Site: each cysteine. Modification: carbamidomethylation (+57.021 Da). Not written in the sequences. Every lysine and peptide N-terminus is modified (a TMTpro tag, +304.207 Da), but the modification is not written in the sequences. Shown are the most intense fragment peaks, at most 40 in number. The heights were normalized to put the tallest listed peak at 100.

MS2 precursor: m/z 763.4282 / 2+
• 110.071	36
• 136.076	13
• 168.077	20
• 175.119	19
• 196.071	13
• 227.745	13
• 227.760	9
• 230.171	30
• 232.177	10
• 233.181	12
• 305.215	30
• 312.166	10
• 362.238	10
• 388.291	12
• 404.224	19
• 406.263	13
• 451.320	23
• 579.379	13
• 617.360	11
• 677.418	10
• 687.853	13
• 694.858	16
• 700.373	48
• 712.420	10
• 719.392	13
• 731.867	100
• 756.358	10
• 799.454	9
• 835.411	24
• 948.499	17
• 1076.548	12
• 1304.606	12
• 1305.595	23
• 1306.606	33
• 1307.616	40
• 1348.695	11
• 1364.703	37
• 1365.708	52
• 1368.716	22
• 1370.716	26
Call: TFSSSSSSK (prob. 90%)
Calculated mass: 1524.8281 Da
Precursor error: +9.0 ppm
Bond coverage: 4 of 8
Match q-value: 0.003
Source protein: Smoothelin (SMTN, P53814)
Protein's organism: Homo sapiens
Neutral mass: 1524.842 Da
Order taken from the database: F2-S4
Assigned peaks: y1+ +K = 451.320, y4+ +SSS = 712.420, y5+ +S = 799.454, b1+ +T = 406.263, intact tag = 305.215

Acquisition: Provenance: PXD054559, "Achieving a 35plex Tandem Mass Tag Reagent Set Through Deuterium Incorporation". The biological source of the sample is Homo sapiens. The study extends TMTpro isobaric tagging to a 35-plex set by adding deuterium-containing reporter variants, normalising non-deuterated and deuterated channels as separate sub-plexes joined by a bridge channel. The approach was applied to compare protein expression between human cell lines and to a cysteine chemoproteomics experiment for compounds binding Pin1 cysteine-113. The sample: material: cells. Digest: trypsin. Fragmented by HCD.